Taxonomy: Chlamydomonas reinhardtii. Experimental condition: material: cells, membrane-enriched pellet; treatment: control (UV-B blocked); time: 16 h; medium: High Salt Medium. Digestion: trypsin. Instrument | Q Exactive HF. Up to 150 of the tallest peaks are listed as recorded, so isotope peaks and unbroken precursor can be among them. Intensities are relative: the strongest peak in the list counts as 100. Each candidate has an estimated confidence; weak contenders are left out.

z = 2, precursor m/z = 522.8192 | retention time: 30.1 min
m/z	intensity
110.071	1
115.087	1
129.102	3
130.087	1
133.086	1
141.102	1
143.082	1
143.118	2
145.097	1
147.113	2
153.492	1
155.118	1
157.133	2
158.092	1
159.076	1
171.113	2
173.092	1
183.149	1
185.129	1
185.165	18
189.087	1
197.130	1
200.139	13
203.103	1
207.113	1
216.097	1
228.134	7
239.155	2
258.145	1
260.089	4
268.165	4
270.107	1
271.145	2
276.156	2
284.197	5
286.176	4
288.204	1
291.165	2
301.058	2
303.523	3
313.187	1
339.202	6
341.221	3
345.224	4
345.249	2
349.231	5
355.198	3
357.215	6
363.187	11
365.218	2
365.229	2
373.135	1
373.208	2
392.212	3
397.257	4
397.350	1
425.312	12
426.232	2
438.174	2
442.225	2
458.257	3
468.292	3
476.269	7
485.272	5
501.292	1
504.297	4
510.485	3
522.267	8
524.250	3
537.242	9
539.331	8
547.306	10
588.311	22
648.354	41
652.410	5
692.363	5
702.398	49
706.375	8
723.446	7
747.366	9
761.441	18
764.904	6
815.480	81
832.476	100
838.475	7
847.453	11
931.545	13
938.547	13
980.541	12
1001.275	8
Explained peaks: y8+ (832.476) | y6+ (648.354) | y7+ (761.441) | a2+ (185.165) | y9+ (931.545) | y3+ (363.187) | y5+ (547.306) | y4+ (476.269) | internal-AITA (357.215) | b3+ (284.197) | internal-AIT (286.176) | internal-AIT-H2O (268.165) | y1-H2O+ (129.102) | y4-H2O+ (458.257) | internal-TALS (373.208) | y1+ (147.113) | y2+ (276.156) | y2-H2O+ (258.145) | y1-NH3+ (130.087)
Proposed sequence: IVAITALSEK
Confidence in the match: 0.99
Mods: none | Calculated mass: 1043.6227 Da | Precursor error: +1.1 ppm | Taxon: Chlamydomonas reinhardtii | Neutral mass: 1043.624 Da | Order taken from the database: none